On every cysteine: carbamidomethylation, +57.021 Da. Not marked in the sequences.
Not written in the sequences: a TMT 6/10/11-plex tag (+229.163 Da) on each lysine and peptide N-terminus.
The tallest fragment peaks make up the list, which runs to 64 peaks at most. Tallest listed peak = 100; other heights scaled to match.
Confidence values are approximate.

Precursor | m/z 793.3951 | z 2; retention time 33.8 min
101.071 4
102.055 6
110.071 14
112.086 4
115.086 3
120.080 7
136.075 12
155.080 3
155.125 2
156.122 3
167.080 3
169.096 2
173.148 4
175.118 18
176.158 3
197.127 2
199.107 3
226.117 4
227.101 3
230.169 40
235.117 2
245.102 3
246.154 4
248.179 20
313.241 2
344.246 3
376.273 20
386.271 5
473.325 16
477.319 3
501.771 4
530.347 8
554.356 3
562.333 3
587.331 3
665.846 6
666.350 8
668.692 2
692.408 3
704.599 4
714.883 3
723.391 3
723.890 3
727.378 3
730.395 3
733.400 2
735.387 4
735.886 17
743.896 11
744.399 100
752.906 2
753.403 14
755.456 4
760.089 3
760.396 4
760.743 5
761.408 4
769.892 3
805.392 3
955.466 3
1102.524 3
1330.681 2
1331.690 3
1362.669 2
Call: RVS(+79.97)ESMPAMLR (confidence 0.80) / RVSES(+79.97)MPAMLR (confidence 0.15)
Taxon: Danio rerio
Neutral mass: 1584.776 Da
Fragment ions (top candidate): 102.055 -> imm. E, 112.086 -> imm. R-NH3, 175.118 -> y1, 230.169 -> whole tag, 386.271 -> b1, 554.356 -> b3-H3PO4, 587.331 -> y5, 744.399 -> precursor-H3PO4²⁺, 805.392 -> y7, 1102.524 -> y10-H3PO4

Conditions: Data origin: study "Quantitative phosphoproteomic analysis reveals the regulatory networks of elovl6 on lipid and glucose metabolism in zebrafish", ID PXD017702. Sample organism: Danio rerio. Recorded for this sample: material: liver; extract: IMAC phosphopeptide enrichment; tmt mix: wild type and elovl6 knockout livers. Peptides were generated by digestion with trypsin. Mass spectrometer: Q Exactive Plus. Fragmentation method: HCD.